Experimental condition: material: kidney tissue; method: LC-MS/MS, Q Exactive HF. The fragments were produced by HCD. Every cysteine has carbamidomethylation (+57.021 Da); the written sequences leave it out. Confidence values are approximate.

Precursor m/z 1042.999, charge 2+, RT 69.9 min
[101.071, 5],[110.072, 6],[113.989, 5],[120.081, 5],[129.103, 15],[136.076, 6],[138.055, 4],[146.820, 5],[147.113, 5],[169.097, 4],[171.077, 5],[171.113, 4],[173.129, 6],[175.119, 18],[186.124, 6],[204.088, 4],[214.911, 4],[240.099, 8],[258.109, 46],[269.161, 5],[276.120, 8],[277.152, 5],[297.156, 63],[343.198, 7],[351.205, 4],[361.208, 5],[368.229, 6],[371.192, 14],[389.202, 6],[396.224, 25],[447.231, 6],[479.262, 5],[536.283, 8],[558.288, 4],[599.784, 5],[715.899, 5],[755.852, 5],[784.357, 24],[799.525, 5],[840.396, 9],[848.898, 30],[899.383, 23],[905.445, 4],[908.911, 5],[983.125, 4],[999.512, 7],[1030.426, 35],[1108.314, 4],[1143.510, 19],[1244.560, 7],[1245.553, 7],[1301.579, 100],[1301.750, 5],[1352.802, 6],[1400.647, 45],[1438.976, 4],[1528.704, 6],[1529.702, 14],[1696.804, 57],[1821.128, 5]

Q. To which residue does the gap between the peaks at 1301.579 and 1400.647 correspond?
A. Gap of 99.068 observed, consistent with residue mass 99.068 for valine (V).

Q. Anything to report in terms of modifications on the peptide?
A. No, none.

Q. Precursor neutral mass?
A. From (m/z − 1.00728) × 2 we get 2083.983 Da.

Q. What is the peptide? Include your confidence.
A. TSSLPAQVGTIMDSSYSANR
ID confidence: 0.99

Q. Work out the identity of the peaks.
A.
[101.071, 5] [Imm-Q],[110.072, 6] [?],[113.989, 5] [?],[120.081, 5] [?],[129.103, 15] [?],[136.076, 6] [Imm-Y],[138.055, 4] [?],[146.820, 5] [?],[147.113, 5] [?],[169.097, 4] [int(PA)],[171.077, 5] [b2-18],[171.113, 4] [?],[173.129, 6] [?],[175.119, 18] [y1],[186.124, 6] [?],[204.088, 4] [?],[214.911, 4] [?],[240.099, 8] [?],[258.109, 46] [b3-18],[269.161, 5] [?],[276.120, 8] [b3],[277.152, 5] [?],[297.156, 63] [int(PAQ)],[343.198, 7] [?],[351.205, 4] [?],[361.208, 5] [a4],[368.229, 6] [?],[371.192, 14] [b4-18],[389.202, 6] [b4],[396.224, 25] [int(PAQV)],[447.231, 6] [y4],[479.262, 5] [?],[536.283, 8] [?],[558.288, 4] [?],[599.784, 5] [?],[715.899, 5] [?],[755.852, 5] [y14-18(2+)],[784.357, 24] [y7],[799.525, 5] [?],[840.396, 9] [y16-17(2+)],[848.898, 30] [y16(2+)],[899.383, 23] [y8],[905.445, 4] [y17(2+)],[908.911, 5] [?],[983.125, 4] [?],[999.512, 7] [?],[1030.426, 35] [y9],[1108.314, 4] [?],[1143.510, 19] [y10],[1244.560, 7] [y11],[1245.553, 7] [y11 13C],[1301.579, 100] [y12],[1301.750, 5] [?],[1352.802, 6] [?],[1400.647, 45] [y13],[1438.976, 4] [?],[1528.704, 6] [y14],[1529.702, 14] [?],[1696.804, 57] [y16],[1821.128, 5] [?]

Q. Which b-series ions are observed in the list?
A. b3 and b4.